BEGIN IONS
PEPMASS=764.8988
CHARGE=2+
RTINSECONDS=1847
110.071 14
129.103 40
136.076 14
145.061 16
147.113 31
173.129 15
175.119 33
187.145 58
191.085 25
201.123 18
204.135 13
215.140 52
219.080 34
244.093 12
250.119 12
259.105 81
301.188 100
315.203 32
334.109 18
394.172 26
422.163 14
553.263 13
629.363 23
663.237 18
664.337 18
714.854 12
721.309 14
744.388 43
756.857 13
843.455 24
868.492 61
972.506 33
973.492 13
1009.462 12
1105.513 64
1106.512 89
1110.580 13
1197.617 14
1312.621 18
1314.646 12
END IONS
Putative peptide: TLENVEVN[+0.9840]GEKPAK
Estimated probability: 99%
Modifications: deamidation on N8
Molecular formula: C65H109N17O25
Calculated monoisotopic mass: 1527.7781 Da
Precursor mass error: +3.3 ppm
Matched intensity: 32%
Backbone bonds with an ion: 7 of 13
Protein: Peptidyl-prolyl cis-trans isomerase D (Ppid, Q9CR16)
Protein positions: 161-174
Assigned peaks: 129.103 -> y1-H2O, 147.113 -> y1, 187.145 -> a2, 201.123 -> y2-NH3, 215.140 -> b2, 315.203 -> y3, 629.363 -> y6, 744.388 -> y7, 843.455 -> y8, 972.506 -> y9, 1314.646 -> y12

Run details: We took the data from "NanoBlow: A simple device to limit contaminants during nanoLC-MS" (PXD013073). The sample comes from Mus musculus. Sample conditions: material: brain tryptic digest; dose: 100 ng peptide injected. Proteolysis was carried out with trypsin. MS2 spectra: HCD, acquired on Q Exactive.